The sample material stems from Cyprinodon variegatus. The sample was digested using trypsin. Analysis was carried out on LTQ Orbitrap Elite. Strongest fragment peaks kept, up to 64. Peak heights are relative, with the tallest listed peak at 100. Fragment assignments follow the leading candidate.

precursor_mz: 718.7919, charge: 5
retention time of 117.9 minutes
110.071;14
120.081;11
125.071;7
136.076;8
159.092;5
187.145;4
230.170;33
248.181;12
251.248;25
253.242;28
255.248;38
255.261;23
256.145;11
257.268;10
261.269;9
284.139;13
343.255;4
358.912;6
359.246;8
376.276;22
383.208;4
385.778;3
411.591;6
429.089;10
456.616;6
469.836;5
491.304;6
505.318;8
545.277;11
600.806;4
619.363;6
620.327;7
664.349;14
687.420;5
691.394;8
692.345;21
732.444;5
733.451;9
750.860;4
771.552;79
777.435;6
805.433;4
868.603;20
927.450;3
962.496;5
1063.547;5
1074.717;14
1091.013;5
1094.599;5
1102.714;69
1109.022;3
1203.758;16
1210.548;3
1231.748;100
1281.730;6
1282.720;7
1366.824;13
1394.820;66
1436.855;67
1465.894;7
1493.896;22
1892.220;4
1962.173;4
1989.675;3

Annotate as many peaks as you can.
  110.071 immonium H
  136.076 immonium Y
  159.092 immonium W
  230.170 tag ion
  256.145 internal PW-CO
  284.139 internal PW
  359.246 y1-NH3
  376.276 y1
  383.208 internal VPW
  491.304 y2
  600.806 y8++
  619.363 y3
  732.444 y4
  750.860 y11++
  771.552 b3
  868.603 b4
  962.496 y6
  1063.547 y7
  1074.717 a6
  1102.714 b6
  1203.758 a7
  1231.748 b7
  1366.824 a8
  1394.820 b8
  1465.894 a9
  1493.896 b9

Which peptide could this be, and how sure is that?
[TMT6plex]-ALK[TMT6plex]PPHEYVPWVTINGEHTDDLQDK[TMT6plex]
Conf.: secure

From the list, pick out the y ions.
y1, y2, y3, y4, y6, y7, y8 and y11.

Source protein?
Gamma-interferon-inducible lysosomal thiol reductase (A0A3Q2FJI5), residues 178 to 202.

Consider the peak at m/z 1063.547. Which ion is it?
Peak m/z 1063.547 -> y7: the last 7 residues (TDDLQDK), charge 1+.

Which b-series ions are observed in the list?
b3, b4, b6, b7, b8 and b9.